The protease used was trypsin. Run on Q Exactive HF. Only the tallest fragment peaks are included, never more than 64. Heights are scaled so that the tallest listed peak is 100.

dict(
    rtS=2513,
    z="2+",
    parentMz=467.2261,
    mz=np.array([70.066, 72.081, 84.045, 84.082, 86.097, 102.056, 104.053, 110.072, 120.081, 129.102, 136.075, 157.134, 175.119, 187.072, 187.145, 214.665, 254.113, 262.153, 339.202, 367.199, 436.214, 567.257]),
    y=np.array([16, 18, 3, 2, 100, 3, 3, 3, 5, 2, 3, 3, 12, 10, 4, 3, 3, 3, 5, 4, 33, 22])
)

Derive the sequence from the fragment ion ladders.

The precursor ion (m/z 467.2261, charge 2+) has a neutral mass of 932.438 Da.

y series, C-terminal end first, starting from the mass of water plus a proton (19.018):
y1 175.119: +156.101 = R
y2 262.153: +87.034 = S
y4 436.214: +174.061 = maybe S + S
y5 567.257: +131.043 = M
Last y ion to MH+: 366.19 = unidentified residues

b series read N-terminus first; origin at a proton (1.007):
b? 254.113: +253.106 = unidentified residues
b? 367.199: +113.086 = L/I

What the steps support is [253.106 Da]LM[174.061 Da]SR; they leave the rest open. L is written for L/I.

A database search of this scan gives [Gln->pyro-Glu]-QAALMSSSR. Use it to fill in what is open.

253.106 Da is [Gln->pyro-Glu]-QAA, whose residues add up to 253.106.
174.061 Da is SS, whose residues add up to 174.064.
Peptide mass: 932.439 Da (calculated).

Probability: 0.99
Peak labels: 86.097: Imm-L/I | 436.214: y4 | 567.257: y5 | 175.119: y1 | 339.202: a4 | 367.199: b4 | 84.045: a1 | 262.153: y2 | 254.113: b3 | 104.053: Imm-M